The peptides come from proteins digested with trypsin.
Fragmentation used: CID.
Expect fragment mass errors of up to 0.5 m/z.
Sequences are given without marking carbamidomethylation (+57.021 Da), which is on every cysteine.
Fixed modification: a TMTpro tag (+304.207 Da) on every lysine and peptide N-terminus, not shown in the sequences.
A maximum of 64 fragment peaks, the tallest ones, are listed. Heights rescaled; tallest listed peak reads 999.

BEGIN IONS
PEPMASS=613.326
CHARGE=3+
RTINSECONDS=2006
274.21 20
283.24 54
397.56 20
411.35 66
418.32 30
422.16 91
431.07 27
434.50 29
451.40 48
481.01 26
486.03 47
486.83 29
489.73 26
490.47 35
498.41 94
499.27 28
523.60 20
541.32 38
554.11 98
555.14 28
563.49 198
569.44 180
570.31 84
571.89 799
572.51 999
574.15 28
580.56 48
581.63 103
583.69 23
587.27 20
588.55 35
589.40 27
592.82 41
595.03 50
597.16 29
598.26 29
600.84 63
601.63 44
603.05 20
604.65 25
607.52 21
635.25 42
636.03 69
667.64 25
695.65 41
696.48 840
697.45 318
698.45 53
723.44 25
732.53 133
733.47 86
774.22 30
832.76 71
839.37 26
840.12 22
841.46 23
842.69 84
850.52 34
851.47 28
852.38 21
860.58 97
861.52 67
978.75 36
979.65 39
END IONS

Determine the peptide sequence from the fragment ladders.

Precursor m/z 613.326 at 3+ works out to 1836.956 Da neutral mass.

The y series is read from the C-terminus and starts from water plus a proton (19.018):
y2 274.21: +255.19 = a gap (could be R + V, in either order)
y3 411.35: +137.14 = H
y4 498.41: +87.06 = S
y5 569.44: +71.03 = A
y6 732.53: +163.09 = Y
y7 860.58: +128.05 = Q
The last y ion falls 977.38 short of MH+, which corresponds to a gap (residues unknown)

Here is the b series, read from the N-terminus and starting from a proton (1.007):
b1 418.32: +417.31 = L/I with the terminal +304.21
b2 581.63: +163.31 = Y
b3 696.48: +114.85 = D
b5 850.52: +154.04 = a gap (could be G + P, in either order)
b6 978.75: +128.23 = Q

Putting the steps together: LYD[154.04]QQYASH[255.19]. This is not a full sequence. Any L could be I.

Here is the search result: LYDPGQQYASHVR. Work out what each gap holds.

154.04 Da is PG, whose residues add up to 154.074.
255.19 Da is VR, whose residues add up to 255.170.
Calculated mass 1836.944 Da; observed 1836.956 Da.

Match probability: 99%
Annotated peaks: y2 at 274.21, y3 at 411.35, y4 at 498.41, y5 at 569.44, y6 at 732.53, y7 at 860.58, y10(2+) at 571.89, b1 at 418.32, b2 at 581.63, b3 at 696.48, b5 at 850.52, b6 at 978.75, b7(2+) at 554.11, b2-H2O at 563.49, y7-H2O(2+) or y7-NH3(2+) at 422.16, y4 iso1 at 499.27, y5 iso1 at 570.31, b3 iso1 at 697.45, y7 iso1 at 861.52